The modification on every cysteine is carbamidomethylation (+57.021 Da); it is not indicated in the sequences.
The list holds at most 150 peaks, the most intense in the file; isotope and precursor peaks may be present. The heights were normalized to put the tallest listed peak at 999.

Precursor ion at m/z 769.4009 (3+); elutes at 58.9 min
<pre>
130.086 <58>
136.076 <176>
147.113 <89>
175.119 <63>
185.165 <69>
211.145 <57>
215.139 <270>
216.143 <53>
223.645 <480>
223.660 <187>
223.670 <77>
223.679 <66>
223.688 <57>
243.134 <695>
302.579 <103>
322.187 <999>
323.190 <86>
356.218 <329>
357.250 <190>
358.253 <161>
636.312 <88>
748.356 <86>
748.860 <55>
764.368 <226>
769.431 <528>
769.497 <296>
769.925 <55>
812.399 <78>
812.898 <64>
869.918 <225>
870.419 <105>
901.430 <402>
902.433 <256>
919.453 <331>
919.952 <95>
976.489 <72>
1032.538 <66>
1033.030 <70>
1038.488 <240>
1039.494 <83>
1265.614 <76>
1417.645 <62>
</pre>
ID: IELLVDKTENLHHQAQDFR
How sure: 0.99
Other contenders: none found
Molecular formula: C101H160N30O32; Calculated monoisotopic mass: 2305.1815 Da; Precursor mass error: -0.3 ppm; Explained intensity: 64%; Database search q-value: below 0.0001; Protein: Vesicle-associated membrane protein 726 family (KK1_038709, A0A151RBR4); Position in protein: 163-181; Protein's organism: Cajanus cajan; Stretches of unproven order: I1-E2, T8-E9, N10-L11, A15-D17
What each peak is: 322.187 -> y2 | 243.134 -> b2 | 901.430 -> y7 | 919.453 -> y15^2 | 356.218 -> b3 | 215.139 -> a2 | 902.433 -> y7 iso1 | 1038.488 -> y8 | 764.368 -> y6 | 869.918 -> y14^2 | 870.419 -> y14^2 iso1 | 919.952 -> y15^2 iso1 | 636.312 -> y5 | 323.190 -> y2 iso1 | 748.356 -> y12^2 | 1039.494 -> y8 iso1 | 812.399 -> y13^2 | 1265.614 -> y10 | 1032.538 -> y17^2 | 812.898 -> y13^2 iso1 | 175.119 -> y1 | 748.860 -> y12^2 iso1 | 216.143 -> a2 iso1

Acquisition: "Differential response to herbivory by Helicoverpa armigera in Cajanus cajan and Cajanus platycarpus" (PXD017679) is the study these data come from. The sample was sourced from Cajanus cajan. The sample: material: leaf. Proteins were proteolysed with trypsin. These spectra were measured on Q Exactive HF.